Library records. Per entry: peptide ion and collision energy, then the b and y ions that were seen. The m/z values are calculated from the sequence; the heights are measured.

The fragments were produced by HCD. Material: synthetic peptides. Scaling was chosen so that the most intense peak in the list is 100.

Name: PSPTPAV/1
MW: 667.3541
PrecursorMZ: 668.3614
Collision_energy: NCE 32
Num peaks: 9
185.092 14 b2
282.145 3 b3
286.176 100 y3
383.193 38 b4
387.224 7 y4
480.245 3 b5
484.277 32 y5
551.282 4 b6
571.309 9 y6

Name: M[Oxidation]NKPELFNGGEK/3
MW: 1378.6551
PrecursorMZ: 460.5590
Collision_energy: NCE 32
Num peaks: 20
147.113 31 y1
252.624 2 y5^2+
262.086 7 b2
276.155 11 y2
308.642 2 b5^2+
326.158 3 y6^2+
333.177 20 y3
365.184 2 b6^2+
390.198 65 y4
504.241 100 y5
524.250 2 b9^2+
559.796 5 y10^2+
616.276 31 b5
616.817 3 y11^2+
651.310 70 y6
729.360 20 b6
764.394 18 y7
876.428 4 b7
893.436 6 y8
990.489 17 y9

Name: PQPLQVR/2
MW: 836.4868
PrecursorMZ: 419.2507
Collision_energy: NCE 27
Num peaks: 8
175.119 2 y1
226.119 30 b2
274.187 1 y2
306.695 4 y5^2+
402.246 2 y3
515.330 2 y4
612.383 100 y5
740.441 4 y6

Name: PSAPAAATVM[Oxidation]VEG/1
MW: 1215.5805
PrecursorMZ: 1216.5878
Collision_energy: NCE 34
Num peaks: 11
185.092 12 b2
256.129 78 b3
353.182 29 b4
424.219 75 b5
495.256 100 b6
566.293 94 b7
667.341 54 b8
766.409 33 b9
913.445 20 b10
961.466 19 y10
1012.513 11 b11

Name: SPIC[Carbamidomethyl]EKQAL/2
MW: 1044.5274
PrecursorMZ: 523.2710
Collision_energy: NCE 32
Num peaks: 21
132.102 42 y1
185.092 85 b2
203.139 37 y2
298.176 22 b3
331.198 9 y3
358.176 3 b6^2+
374.687 3 y6^2+
422.205 9 b7^2+
431.229 5 y7^2+
457.724 13 b8^2+
458.207 14 b4
459.293 27 y4
479.755 67 y8^2+
587.249 21 b5
588.335 21 y5
715.344 25 b6
748.366 100 y6
843.403 25 b7
861.450 44 y7
914.440 15 b8
958.503 3 y8